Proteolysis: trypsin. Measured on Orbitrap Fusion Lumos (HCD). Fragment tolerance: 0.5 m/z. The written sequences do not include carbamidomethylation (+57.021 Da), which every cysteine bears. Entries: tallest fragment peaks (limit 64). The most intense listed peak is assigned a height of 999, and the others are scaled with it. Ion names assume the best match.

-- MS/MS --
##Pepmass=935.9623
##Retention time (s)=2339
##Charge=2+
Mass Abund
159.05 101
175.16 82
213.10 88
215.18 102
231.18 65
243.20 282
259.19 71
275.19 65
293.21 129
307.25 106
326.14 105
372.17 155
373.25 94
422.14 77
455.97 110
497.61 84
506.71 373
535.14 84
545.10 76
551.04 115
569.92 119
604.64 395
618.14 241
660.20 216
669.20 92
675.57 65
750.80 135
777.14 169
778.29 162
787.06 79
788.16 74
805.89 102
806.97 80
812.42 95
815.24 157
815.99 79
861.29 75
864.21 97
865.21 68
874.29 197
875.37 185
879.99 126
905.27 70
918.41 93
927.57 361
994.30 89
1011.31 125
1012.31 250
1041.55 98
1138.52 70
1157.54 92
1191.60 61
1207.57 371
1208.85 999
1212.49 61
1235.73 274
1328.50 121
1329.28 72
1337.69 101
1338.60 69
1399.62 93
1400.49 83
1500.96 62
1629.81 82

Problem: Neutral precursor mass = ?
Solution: Computed: 1869.910 Da. Method: (m/z − 1.00728) × 2.

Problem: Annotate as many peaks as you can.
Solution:
175.16,y1
215.18,a2
243.20,b2
372.17,b3
506.71,y8^2
535.14,b4
545.10,y4
604.64,y10^2
750.80,y12^2
805.89,y13-H2O^2
874.29,y7
1011.31,y8
1207.57,y10

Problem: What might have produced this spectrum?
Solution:
#1 IEEYEPVHSLEELQR: 0.99

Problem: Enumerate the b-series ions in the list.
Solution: b2, b3 and b4.

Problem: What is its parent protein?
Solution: Cell surface hyaluronidase CEMIP2 (CEMIP2, Q9UHN6, Homo sapiens), residues 1098 to 1112.

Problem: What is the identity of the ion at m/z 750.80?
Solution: m/z: 750.80 | Ion: y12^2 | Description: the last 12 residues (YEPVHSLEELQR), charge 2+

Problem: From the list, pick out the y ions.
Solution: y1, y4, y7, y8, y10 and y12.